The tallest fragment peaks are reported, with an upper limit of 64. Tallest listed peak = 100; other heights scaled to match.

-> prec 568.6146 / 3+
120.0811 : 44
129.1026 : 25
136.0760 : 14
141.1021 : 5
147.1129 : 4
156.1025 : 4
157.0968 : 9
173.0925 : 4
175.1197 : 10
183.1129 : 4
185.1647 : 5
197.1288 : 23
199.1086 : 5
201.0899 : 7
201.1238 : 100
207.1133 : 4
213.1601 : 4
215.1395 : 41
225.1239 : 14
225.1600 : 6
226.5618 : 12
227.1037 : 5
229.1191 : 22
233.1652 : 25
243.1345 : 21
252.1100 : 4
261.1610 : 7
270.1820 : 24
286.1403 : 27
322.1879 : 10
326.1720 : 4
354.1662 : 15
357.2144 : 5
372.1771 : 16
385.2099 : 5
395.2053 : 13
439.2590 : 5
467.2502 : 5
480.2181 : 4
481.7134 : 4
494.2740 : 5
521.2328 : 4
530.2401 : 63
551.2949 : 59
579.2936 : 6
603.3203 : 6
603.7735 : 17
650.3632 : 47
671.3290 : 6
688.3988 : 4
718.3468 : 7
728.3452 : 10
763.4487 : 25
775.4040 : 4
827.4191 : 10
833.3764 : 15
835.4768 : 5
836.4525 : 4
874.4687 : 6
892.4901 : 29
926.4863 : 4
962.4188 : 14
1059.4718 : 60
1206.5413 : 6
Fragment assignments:
120.0811: imm F
129.1026: internal-GV-CO
157.0968: internal-GV
175.1197: y1
185.1647: internal-VL-CO
199.1086: internal-PE-CO
201.1238: a2
213.1601: internal-VL
227.1037: internal-PE
229.1191: b2
233.1652: internal-LF-CO
261.1610: internal-LF
270.1820: internal-IGV
286.1403: b3
357.2144: a4
385.2099: b4
481.7134: y8++
521.2328: y9-H2O++
530.2401: y9++
603.3203: y5
603.7735: y10++
718.3468: y6
833.3764: y7
962.4188: y8
1059.4718: y9
1206.5413: y10
Peptide: DIGVLFPEDDENKGR (0.99)
Mods: none | Theoretical neutral mass: 1702.8162 Da | Explained intensity: 53% | Bonds covered: 10 of 14 | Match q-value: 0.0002 | Protein: 2-C-methyl-D-erythritol 2,4-cyclodiphosphate synthase (ispF, H9U9N6) | Protein's organism: Fervidobacterium pennivorans | Observed mass: 1702.822 Da | Order not fixed by the main ion series: D1-I2, E11-G14
Another precursor seems to contribute: ELEIVGVGYR (2+, m/z 567.81): b2 243.1345, b3 372.1771, y3 395.2053, y4 494.2740, y5 551.2949, y6 650.3632, y7 763.4487, y8 892.4901

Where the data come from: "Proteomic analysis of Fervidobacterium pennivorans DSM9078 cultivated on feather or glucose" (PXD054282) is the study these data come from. The specimen is from Fervidobacterium pennivorans DSM 9078. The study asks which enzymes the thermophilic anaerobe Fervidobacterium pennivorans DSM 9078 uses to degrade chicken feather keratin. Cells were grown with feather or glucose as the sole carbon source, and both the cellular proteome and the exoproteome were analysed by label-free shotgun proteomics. Experimental condition: strain: DSM 9078; genome: CP003260. Protein digestion was performed with trypsin. The measurements were made on Orbitrap Exploris 480.